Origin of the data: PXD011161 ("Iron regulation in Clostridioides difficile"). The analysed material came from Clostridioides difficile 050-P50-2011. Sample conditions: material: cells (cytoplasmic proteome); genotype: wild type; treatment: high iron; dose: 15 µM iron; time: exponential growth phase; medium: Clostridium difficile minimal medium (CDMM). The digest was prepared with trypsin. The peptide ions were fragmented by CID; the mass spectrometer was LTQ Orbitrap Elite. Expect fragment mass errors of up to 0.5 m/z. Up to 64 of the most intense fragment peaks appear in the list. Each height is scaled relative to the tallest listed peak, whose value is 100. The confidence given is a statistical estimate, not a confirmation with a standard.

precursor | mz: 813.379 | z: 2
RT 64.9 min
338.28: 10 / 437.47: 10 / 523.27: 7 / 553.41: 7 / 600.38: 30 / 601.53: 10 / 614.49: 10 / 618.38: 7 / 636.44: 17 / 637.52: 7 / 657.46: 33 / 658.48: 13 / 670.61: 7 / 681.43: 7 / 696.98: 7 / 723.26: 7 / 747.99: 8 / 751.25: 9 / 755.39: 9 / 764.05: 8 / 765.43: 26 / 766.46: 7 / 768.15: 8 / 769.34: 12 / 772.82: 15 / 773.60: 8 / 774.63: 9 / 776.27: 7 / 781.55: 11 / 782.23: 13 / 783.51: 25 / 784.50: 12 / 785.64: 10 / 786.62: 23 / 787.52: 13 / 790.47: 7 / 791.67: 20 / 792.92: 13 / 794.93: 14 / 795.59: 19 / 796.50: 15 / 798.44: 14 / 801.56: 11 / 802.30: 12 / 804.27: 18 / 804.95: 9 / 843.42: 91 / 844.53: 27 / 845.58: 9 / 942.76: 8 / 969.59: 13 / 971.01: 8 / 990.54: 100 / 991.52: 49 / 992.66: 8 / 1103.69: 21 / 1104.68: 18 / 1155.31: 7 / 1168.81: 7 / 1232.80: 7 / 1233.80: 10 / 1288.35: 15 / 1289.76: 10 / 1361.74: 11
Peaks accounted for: {"338.28": "y2 +YR", "437.47": "y3 +V", "600.38": "y4 +Y", "657.46": "y5 +G", "786.62": "y6 +E", "843.42": "y7 +G", "990.54": "y8 +F", "1103.69": "y9 +L", "1232.80": "y10 +E", "1361.74": "y11 +E", "681.43": "y11++", "523.27": "b4", "636.44": "b5 +L", "783.51": "b6 +F", "969.59": "b8 +GE", "618.38": "b5-H2O", "765.43": "b6-H2O", "601.53": "y4 isotope", "637.52": "b5 isotope", "658.48": "y5 isotope", "784.50": "b6 isotope", "787.52": "y6 isotope", "844.53": "y7 isotope", "991.52": "y8 isotope", "1104.68": "y9 isotope"}
Candidate sequences: {"YTEELFGEGYVYR": 0.99}
Elemental formula: C76H104N16O24
Calculated monoisotopic mass: 1624.7409 Da
Explained intensity: 59%
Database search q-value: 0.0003
Precursor neutral mass: 1624.743 Da